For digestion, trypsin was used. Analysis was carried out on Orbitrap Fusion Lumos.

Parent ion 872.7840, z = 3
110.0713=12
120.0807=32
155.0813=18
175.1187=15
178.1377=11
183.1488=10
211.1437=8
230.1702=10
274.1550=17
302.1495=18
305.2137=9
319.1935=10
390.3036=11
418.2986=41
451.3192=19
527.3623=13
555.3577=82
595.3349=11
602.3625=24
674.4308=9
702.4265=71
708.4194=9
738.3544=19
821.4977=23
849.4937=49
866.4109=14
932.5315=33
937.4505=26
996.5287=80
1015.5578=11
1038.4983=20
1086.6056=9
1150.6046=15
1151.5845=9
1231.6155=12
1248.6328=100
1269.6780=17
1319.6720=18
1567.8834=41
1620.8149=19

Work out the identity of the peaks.
175.1187: y1; 738.3544: y6; 866.4109: y7; 937.4505: y8; 1038.4983: y9; 1151.5845: y10; 1248.6328: y11; 1319.6720: y12; 1620.8149: y15; 418.2986: b1; 555.3577: b2; 702.4265: b3; 849.4937: b4; 996.5287: b5; 1150.6046: b7; 1231.6155: y11-NH3; 932.5315: b5-CH4SO; 1086.6056: b7-CH4SO; 390.3036: a1; 527.3623: a2; 674.4308: a3; 821.4977: a4; 155.0813: internal-PG; 183.1488: internal-PL-CO; 211.1437: internal-PL; 302.1495: internal-PGF; 110.0713: H immonium; 120.0807: F immonium; 305.2137: intact tag

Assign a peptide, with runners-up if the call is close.
[+304.2071]-LHFFM[+15.9949]PGFAPLTAQGSQQYR
Certainty: confident

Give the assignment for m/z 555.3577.
The m/z 555.3577 peak is b2, meaning the first 2 residues (LH), charge 1+.